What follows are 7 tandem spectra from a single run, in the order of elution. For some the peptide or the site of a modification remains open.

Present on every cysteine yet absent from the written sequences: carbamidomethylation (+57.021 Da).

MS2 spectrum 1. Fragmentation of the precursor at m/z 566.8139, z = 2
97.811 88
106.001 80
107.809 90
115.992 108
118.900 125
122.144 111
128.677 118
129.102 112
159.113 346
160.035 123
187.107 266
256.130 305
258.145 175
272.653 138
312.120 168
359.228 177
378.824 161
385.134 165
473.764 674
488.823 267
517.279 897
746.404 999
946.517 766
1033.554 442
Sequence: VSSIVNKEEK
Match probability: 90%
Calculated mass: 1131.6136 Da
Peak assignments: 746.404 y6; 946.517 y8; 473.764 y8(2+); 1033.554 y9; 517.279 y9(2+); 187.107 b2; 129.102 y1-H2O; 258.145 y2-H2O; 256.130 b3-H2O; 159.113 a2

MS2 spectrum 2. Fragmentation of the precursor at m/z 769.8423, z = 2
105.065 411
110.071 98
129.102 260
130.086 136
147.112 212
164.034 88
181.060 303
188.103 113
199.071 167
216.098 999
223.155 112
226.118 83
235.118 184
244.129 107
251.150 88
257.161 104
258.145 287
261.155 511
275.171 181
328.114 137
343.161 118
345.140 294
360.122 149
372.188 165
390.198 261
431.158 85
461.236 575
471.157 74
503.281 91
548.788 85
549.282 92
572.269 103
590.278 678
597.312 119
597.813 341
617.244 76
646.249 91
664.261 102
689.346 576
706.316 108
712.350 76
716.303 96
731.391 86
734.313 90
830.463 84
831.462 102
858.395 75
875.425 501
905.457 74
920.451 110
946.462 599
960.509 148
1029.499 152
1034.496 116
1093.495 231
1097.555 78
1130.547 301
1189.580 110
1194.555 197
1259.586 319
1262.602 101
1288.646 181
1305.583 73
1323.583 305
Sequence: SQETM[+15.9949]AWVEAENK
Match probability: 99%
Calculated mass: 1537.6719 Da
Peak assignments: 147.112 y1; 261.155 y2; 390.198 y3; 461.236 y4; 590.278 y5; 689.346 y6; 875.425 y7; 946.462 y8; 1093.495 y9; 1194.555 y10; 1323.583 y11; 216.098 b2; 345.140 b3; 664.261 b6; 129.102 y1-H2O; 130.086 y1-NH3; 244.129 y2-NH3; 372.188 y3-H2O; 572.269 y5-H2O; 858.395 y7-NH3; 1029.499 y9-CH4SO; 1130.547 y10-CH4SO; 1259.586 y11-CH4SO; 1305.583 y11-H2O; 199.071 b2-NH3; 328.114 b3-NH3; 646.249 b6-H2O; 188.103 a2
Probably co-isolated: INDPHEVVELDQK (2+), giving 275.171 y2; 343.161 b3; 503.281 y4; 706.316 b6; 731.391 y6; 830.463 y7

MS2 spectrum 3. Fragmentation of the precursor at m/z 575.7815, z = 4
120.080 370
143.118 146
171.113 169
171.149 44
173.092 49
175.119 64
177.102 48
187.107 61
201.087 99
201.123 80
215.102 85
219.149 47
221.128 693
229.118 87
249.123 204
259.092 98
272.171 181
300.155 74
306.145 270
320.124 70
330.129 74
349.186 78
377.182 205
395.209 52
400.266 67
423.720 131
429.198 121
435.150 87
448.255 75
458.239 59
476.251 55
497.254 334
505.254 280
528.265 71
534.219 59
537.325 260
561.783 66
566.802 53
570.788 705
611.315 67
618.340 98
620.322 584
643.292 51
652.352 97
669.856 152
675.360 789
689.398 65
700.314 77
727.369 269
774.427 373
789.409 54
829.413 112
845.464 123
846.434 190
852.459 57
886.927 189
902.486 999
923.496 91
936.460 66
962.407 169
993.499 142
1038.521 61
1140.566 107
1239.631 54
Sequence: VAEEVDGFDVVFFGHDHKPR
Match probability: 99%
Calculated mass: 2299.1022 Da
Peak assignments: 175.119 y1; 272.171 y2; 400.266 y3; 537.325 y4; 652.352 y5; 789.409 y6; 395.209 y6(2+); 846.434 y7; 423.720 y7(2+); 993.499 y8; 497.254 y8(2+); 1140.566 y9; 570.788 y9(2+); 1239.631 y10; 620.322 y10(2+); 669.856 y11(2+); 727.369 y12(2+); 829.413 y14(2+); 886.927 y15(2+); 936.460 y16(2+); 171.113 b2; 300.155 b3; 429.198 b4; 528.265 b5; 643.292 b6; 700.314 b7; 962.407 b9; 561.783 y9-H2O(2+); 611.315 y10-H2O(2+); 143.118 a2; 173.092 internal-AE-CO; 187.107 internal-VD-CO; 201.087 internal-AE; 201.123 internal-EV-CO; 215.102 internal-VD; 229.118 internal-EV; 259.092 internal-EE; 320.124 internal-DGF; 330.129 internal-AEE; 435.150 internal-DGFD; 120.080 F immonium
Probably co-isolated: TFGAVGIGLCR (2+), giving 249.123 b2; 306.145 b3; 377.182 b4; 476.251 b5; 505.254 y4; 618.340 y5; 675.360 y6; 774.427 y7; 845.464 y8; 902.486 y9

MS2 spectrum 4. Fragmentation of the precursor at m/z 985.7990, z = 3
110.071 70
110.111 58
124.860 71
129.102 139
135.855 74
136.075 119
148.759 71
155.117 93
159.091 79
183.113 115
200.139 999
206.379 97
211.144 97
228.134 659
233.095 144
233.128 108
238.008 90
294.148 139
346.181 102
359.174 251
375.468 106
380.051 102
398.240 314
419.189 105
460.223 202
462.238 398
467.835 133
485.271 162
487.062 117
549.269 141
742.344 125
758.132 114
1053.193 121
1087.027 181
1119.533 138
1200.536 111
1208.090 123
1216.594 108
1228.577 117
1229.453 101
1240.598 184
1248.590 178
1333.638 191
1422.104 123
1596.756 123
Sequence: NLMTPYGTLNNHTQLEDLSTYSPAM[+15.9949]K
Match probability: 60%
Peak assignments: 294.148 y2; 462.238 y4; 549.269 y5; 1248.590 y22(2+); 228.134 b2; 359.174 b3; 460.223 b4; 129.102 y1-H2O; 398.240 y4-CH4SO; 485.271 y5-CH4SO; 1216.594 y22-CH4SO(2+); 200.139 a2; 233.095 internal-MT; 346.181 internal-LMT; 419.189 internal-TPYG; 110.071 H immonium; 136.075 Y immonium

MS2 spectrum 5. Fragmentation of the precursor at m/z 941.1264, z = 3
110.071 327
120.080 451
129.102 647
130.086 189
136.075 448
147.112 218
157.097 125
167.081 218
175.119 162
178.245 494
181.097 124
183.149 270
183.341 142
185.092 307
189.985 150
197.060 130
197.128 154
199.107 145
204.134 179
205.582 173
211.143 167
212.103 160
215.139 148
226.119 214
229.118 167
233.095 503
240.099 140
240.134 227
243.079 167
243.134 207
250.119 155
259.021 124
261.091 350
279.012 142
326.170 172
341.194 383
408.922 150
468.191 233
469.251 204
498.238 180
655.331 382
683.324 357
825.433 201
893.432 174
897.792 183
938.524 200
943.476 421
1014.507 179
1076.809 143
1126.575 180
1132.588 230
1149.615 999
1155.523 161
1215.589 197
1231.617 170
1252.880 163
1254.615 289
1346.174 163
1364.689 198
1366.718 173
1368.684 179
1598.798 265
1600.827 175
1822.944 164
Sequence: EMVGSVEQYSLSFSQPNLGIWQHGK
Match probability: 99%
Calculated mass: 2820.3541 Da
Peak assignments: 147.112 y1; 204.134 y2; 341.194 y3; 469.251 y4; 655.331 y5; 825.433 y7; 938.524 y8; 1149.615 y10; 1364.689 y12; 1598.798 y14; 1231.617 y22(2+); 261.091 b2; 129.102 y1-H2O; 130.086 y1-NH3; 1132.588 y10-NH3; 243.079 b2-H2O; 233.095 a2; 110.071 H immonium; 120.080 F immonium; 136.075 Y immonium

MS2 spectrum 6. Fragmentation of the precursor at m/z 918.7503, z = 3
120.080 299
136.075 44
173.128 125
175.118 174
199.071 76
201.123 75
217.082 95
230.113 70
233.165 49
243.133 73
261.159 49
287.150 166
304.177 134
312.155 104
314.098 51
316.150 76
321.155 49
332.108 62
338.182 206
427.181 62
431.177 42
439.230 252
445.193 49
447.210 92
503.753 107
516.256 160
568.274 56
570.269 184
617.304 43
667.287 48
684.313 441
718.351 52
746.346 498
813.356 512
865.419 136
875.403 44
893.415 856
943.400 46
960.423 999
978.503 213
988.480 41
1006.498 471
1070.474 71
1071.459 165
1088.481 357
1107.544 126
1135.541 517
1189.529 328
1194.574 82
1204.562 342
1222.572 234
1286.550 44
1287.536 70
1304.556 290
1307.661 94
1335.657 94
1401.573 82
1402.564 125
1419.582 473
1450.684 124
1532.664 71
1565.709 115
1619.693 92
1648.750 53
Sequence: FRPDTEFLESLDDTQFENMTYR
Match probability: 99%
Calculated mass: 2753.2279 Da
Peak assignments: 175.118 y1; 338.182 y2; 439.230 y3; 570.269 y4; 684.313 y5; 813.356 y6; 960.423 y7; 1088.481 y8; 1189.529 y9; 1304.556 y10; 1419.582 y11; 1532.664 y12; 1619.693 y13; 304.177 b2; 516.256 b4; 617.304 b5; 746.346 b6; 893.415 b7; 447.210 b7(2+); 1006.498 b8; 503.753 b8(2+); 1135.541 b9; 568.274 b9(2+); 1222.572 b10; 1335.657 b11; 1450.684 b12; 1565.709 b13; 321.155 y2-NH3; 667.287 y5-NH3; 943.400 y7-NH3; 1070.474 y8-H2O; 1071.459 y8-NH3; 1286.550 y10-H2O; 1287.536 y10-NH3; 1401.573 y11-H2O; 1402.564 y11-NH3; 287.150 b2-NH3; 875.403 b7-H2O; 988.480 b8-H2O; 1204.562 b10-H2O; 1648.750 b14-H2O; 718.351 a6; 865.419 a7; 978.503 a8; 1107.544 a9; 1194.574 a10; 1307.661 a11; 173.128 internal-SL-CO; 199.071 internal-DT-H2O; 201.123 internal-SL; 217.082 internal-DT; 230.113 internal-TQ; 233.165 internal-FL-CO; 243.133 internal-LE; 261.159 internal-FL; 314.098 internal-DDT-H2O; 316.150 internal-SLD; 332.108 internal-DDT; 431.177 internal-SLDD; 445.193 internal-ESLD; 120.080 F immonium; 136.075 Y immonium

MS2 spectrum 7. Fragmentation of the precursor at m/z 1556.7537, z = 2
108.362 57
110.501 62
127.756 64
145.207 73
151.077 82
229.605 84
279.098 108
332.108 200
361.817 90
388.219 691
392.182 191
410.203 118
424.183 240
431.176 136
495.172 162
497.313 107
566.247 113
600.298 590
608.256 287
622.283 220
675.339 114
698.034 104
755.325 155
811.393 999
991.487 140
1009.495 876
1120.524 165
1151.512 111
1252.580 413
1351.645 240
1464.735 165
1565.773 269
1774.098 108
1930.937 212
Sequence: VSEDYLFSQITTYTLVNEPTPNPDPSGK
Match probability: 90%
Calculated mass: 3111.4924 Da
Peak assignments: 388.219 y4; 600.298 y6; 811.393 y8; 1009.495 y10; 1252.580 y12; 1351.645 y13; 1464.735 y14; 1565.773 y15; 1930.937 y18; 431.176 b4; 991.487 y10-H2O; 1120.524 y11-H2O; 279.098 internal-DY; 332.108 internal-SED; 392.182 internal-DYL; 410.203 internal-PTPN; 424.183 internal-PNPD; 495.172 internal-SEDY; 622.283 internal-PTPNPD

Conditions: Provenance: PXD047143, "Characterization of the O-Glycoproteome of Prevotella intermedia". The sample was taken from Prevotella intermedia ATCC 25611 = DSM 20706. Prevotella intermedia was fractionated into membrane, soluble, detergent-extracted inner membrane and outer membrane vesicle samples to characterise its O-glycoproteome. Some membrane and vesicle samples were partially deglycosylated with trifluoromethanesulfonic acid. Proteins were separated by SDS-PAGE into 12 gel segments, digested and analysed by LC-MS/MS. Sample details: strain: ATCC 25611. Proteins were digested with trypsin. Acquisition instrument: Orbitrap Fusion Lumos.